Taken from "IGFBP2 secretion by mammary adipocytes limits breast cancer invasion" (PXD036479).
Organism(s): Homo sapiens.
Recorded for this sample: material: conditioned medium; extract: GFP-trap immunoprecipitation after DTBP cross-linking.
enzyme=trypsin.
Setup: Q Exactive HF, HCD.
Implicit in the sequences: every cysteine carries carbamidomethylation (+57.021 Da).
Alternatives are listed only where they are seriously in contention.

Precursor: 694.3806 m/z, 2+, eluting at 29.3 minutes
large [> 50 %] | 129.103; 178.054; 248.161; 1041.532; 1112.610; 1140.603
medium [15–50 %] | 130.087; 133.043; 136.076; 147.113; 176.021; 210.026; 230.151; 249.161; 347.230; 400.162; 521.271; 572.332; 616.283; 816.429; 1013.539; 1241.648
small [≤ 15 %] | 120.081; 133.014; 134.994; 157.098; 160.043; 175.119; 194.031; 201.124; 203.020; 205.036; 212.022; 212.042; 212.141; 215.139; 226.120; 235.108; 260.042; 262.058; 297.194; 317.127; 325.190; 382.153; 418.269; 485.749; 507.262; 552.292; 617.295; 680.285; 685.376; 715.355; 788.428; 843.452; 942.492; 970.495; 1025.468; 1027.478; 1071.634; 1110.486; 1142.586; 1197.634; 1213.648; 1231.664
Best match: GVCVRPFPGAVTK 99%
PTMs: only the fixed ones
Formula: C62H102N18O16S
Calculated monoisotopic mass: 1386.7442 Da
Share of listed intensity explained: 62%
Backbone bonds with an ion: 7 of 12
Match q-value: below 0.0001
Neutral mass: 1386.747 Da
Order not shown by the fragments: G1-V2, V4-F7, P8-G9
Identified fragments:
immonium F 120.08
a2 129.10
y1-17 130.09
immonium C(cam) 133.04
y1 147.11
b2 157.10
int(VT) 201.12
int(PGA) 226.12
y2-18 230.15
y2 248.16
b3 317.13
int(PGAV) 325.19
y3 347.23
y4 418.27
b9^2 485.75
b10^2 521.27
precursor-18^2 685.38
a7 788.43
b7 816.43
b9 970.50
a10 1013.54
b10 1041.53
y10 1071.63
a11 1112.61
b11 1140.60
y11-18 1213.65
y11 1231.66
b12 1241.65